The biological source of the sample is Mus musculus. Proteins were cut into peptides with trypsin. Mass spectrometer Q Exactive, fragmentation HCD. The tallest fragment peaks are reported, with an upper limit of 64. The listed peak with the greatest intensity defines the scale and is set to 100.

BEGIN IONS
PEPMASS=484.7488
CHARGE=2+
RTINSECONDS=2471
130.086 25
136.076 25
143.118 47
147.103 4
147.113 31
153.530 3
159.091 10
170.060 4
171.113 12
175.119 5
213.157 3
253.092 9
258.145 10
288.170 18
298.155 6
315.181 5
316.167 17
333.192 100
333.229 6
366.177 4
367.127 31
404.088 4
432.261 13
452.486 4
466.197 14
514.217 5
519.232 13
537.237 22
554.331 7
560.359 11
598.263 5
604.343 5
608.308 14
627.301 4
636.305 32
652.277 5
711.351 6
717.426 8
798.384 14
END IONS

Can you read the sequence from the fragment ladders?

The precursor has m/z 484.7488 and charge 2+, which gives a neutral mass of 967.483 Da.

y ions read from the C-terminal end; the starting point is water plus a proton (19.018):
y1 147.113: +128.095 = K
y2 333.192: +186.079 = W
y3 432.261: +99.069 = V
y4 560.359: +128.098 = K
y5 711.351: +150.992 = C(+47.98)
y6 798.384: +87.033 = S
The gap from the last y ion to the whole peptide (MH+) is 170.11, which corresponds to a gap consistent with A + V, or G + L/I

Start at 1.007 (a proton) and follow the b series from the N-terminus:
b2 171.113: +170.106 = a gap consistent with A + V, or G + L/I
b3 258.145: +87.032 = S
b 537.237: +279.092 = an unread stretch
b 636.305: +99.068 = V
What is left from the last b ion to MH+ less water: 314.17 = a gap consistent with K + W

From these steps alone: [gap 170.106]SC(+47.98)KVWK.

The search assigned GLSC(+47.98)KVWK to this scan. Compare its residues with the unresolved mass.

170.106 Da is GL, whose residues add up to 170.106.
Its calculated mass is 967.480 Da, and the precursor gives 967.483.

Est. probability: 0.90
Identified fragments:
mz,ion
130.09,y1-NH3
143.12,a2
147.11,y1
159.09,immonium W
171.11,b2
258.15,b3
315.18,y2-H2O
316.17,y2-NH3
333.19,y2
367.13,internal SC(+47.98)K
432.26,y3
466.20,internal SC(+47.98)KV
537.24,b5
560.36,y4
608.31,a6
636.31,b6
711.35,y5
798.38,y6